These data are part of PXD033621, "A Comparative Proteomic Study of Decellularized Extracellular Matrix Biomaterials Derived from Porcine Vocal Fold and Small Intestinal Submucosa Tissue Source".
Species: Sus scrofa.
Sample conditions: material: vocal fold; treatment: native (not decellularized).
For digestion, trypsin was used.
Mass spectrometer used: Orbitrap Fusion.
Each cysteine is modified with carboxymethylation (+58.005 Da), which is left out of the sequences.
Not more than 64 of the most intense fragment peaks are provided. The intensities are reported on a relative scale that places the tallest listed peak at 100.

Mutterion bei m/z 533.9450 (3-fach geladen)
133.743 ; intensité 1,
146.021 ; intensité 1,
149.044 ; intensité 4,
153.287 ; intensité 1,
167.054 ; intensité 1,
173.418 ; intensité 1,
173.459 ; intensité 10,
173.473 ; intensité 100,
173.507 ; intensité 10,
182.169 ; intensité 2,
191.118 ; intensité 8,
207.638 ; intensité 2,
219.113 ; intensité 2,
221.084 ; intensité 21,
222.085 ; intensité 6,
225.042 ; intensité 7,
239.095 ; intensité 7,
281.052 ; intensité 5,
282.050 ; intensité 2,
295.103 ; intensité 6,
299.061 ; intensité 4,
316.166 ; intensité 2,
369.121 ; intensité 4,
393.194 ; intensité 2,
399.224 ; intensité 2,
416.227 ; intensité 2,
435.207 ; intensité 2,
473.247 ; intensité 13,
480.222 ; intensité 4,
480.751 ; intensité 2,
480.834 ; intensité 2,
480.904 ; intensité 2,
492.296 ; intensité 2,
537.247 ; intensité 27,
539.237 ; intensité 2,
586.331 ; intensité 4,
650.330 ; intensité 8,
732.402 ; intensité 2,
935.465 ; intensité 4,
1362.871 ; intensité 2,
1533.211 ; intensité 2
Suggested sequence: AFFSVLGDLLGSAM(+15.99)R (confidence 0.90)
PTMs: oxidation on M14
Elemental formula: C72H114N18O21S
Matched intensity: 26%
Cleavages seen: 6 of 14
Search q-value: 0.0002
Neutral mass: 1598.813 Da
Residues the ladder does not order: A1-F2, F3-L6, G7-L9, A13-R15
Labelled peaks:
- y(3), 393.194
- y(4), 480.222
- y(5), 537.247
- y(6), 650.330
- y(9), 935.465
- b(2), 219.113
- y(4)-CH4SO, 416.227
- y(5)-CH4SO, 473.247
- y(6)-CH4SO, 586.331
- b(4)-H2O, 435.207
- a(2), 191.118